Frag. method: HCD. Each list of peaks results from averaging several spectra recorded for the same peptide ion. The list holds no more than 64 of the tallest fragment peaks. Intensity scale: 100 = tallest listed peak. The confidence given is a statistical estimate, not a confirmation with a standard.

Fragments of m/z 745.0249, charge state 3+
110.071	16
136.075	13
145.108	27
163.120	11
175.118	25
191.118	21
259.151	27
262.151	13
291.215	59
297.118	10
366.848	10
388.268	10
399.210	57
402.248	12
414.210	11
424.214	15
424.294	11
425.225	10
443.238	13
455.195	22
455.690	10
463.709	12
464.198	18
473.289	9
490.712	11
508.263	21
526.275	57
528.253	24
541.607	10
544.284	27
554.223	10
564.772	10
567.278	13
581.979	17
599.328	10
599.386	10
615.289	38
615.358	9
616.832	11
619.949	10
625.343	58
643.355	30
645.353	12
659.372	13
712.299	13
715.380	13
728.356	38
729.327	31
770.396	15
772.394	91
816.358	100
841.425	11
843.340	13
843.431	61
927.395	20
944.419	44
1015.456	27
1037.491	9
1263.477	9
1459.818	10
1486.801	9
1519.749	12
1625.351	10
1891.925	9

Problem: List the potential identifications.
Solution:
  [iTRAQ4plex]-NPSTVEAFDLAQSNSEHSR (firm, 99%)

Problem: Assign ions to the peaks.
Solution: {"immonium H": 110.07, "cleaved tag": 145.11, "y1": 175.12, "b1": 259.15, "y2": 262.15, "y3": 399.21, "b3-H2O": 425.23, "b3": 443.24, "y8-H2O^2": 463.71, "y8-NH3^2": 464.20, "b4-H2O": 526.28, "y4": 528.25, "b4": 544.28, "y10^2": 564.77, "y5": 615.29, "a5": 615.36, "b5-H2O": 625.34, "b5": 643.36, "y6-NH3": 712.30, "y6": 729.33, "b6": 772.39, "y7": 816.36, "b7": 843.43, "y8-NH3": 927.40, "y8": 944.42, "y9": 1015.46}

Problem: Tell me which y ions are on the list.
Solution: y1, y2, y3, y4, y5, y6, y7, y8, y9 and y10.

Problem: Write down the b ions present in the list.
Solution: b1, b3, b4, b5, b6 and b7.